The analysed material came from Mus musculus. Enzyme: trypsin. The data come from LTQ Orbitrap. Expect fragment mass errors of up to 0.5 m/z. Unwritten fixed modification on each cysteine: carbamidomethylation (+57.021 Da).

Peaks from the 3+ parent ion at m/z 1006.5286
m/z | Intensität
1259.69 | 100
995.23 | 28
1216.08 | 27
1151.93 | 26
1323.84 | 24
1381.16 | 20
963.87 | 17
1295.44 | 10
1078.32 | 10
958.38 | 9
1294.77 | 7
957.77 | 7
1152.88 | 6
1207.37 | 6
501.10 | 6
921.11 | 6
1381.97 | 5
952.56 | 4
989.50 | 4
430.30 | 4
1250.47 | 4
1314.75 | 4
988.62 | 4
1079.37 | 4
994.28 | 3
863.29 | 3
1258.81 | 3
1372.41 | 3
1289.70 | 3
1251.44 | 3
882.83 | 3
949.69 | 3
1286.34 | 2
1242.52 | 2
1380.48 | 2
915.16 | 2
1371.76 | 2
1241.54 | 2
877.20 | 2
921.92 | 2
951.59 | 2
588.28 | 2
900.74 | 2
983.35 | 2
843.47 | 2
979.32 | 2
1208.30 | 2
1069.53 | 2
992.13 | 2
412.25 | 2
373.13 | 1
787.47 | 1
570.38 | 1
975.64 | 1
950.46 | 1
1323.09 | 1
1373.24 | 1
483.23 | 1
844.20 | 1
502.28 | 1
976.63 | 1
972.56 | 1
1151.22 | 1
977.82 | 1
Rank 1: (+42.01)-SQDGASQFQEVILQELELSVKKELEK 0.90
PTMs: acetylation on the N-terminus; Calculated mass: 3016.5605 Da; Precursor mass error: +1.2 ppm; From protein: UTP--glucose-1-phosphate uridylyltransferase (Ugp2, Q91ZJ5); Organism: Mus musculus; Stretches of unproven order: S1-Q2, D3-G4, Q9-E10, V11-K26
Peaks accounted for:
ion	m/z
y21²⁺	1259.69
y20²⁺	1216.08
y19²⁺	1151.93
y24²⁺	1381.16
y25³⁺ or b17-H2O²⁺	963.87
y18²⁺	1078.32
y22²⁺	1294.77
b5	501.10
y24³⁺	921.11
b4	430.30
b8	863.29
y16²⁺	949.69
b5 13C	502.28